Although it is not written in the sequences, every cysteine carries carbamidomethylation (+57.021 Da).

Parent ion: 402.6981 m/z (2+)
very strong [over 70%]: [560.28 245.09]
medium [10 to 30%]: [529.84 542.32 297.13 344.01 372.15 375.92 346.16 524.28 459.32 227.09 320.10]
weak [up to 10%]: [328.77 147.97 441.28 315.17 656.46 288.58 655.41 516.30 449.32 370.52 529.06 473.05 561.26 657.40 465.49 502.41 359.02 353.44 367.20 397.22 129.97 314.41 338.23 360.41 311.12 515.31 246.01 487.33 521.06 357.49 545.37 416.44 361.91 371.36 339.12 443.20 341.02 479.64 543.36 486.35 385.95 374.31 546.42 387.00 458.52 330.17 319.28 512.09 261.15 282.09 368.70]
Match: KGWSTPE 99%
Theoretical neutral mass: 803.3814 Da
Matched intensity: 51%
Backbone bonds with an ion: 4 of 6
Protein: Branched-chain-amino-acid aminotransferase, mitochondrial (eca39, O14370)
Location: 101-107
Assigned peaks: 147.97: y1, 245.09: y2, 346.16: y3, 372.15: b3, 459.32: b4, 560.28: b5, 227.09: y2-H2O, 441.28: b4-H2O, 542.32: b5-H2O, 543.36: b5-H2O isotope, 561.26: b5 isotope

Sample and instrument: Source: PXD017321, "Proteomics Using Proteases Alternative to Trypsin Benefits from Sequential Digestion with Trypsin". The sample was obtained from Schizosaccharomyces pombe OY26. Experimental condition: strain: oy26; material: whole cell lysate; extract: in-gel digest with GluC. Digestion: Glu-C. Instrument: LTQ Orbitrap Elite; fragmentation: CID. Fragment tolerance: 0.5 m/z.